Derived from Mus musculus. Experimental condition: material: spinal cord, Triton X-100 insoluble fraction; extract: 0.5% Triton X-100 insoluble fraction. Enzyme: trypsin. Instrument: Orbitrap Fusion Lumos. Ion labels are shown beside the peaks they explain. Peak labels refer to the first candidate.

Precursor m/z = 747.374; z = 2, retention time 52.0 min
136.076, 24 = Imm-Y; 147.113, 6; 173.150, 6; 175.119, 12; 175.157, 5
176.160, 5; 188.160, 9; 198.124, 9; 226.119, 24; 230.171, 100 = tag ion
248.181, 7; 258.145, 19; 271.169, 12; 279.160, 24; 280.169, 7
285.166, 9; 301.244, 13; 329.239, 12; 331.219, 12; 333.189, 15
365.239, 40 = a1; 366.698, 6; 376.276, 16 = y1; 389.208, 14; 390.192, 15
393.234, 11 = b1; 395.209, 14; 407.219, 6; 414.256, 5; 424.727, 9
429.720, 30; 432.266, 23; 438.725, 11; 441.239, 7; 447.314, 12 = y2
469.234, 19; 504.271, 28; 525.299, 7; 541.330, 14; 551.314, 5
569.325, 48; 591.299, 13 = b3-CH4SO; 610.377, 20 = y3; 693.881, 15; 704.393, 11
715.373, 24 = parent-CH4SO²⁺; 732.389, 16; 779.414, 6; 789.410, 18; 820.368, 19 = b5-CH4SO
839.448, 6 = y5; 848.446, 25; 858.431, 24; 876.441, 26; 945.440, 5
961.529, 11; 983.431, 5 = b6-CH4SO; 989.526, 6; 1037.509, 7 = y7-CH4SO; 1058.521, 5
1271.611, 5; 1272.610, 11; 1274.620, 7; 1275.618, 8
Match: [TMT6plex]-YM[Oxidation]DNDYAK[TMT6plex]
Confidence: 99%
PTMs: a TMT 6/10/11-plex tag on the N-terminus, oxidation on M2 and a TMT 6/10/11-plex tag on K8 | Chemical formula: C60[13C]8H102N12[15N]2O21S | Share of listed intensity explained: 31% | Bonds covered: 5 of 7 | From protein: Gamma-soluble NSF attachment protein (Napg, Q9CWZ7) | Neutral mass: 1492.733 Da | Order taken from the database: M2-D3, N4-D5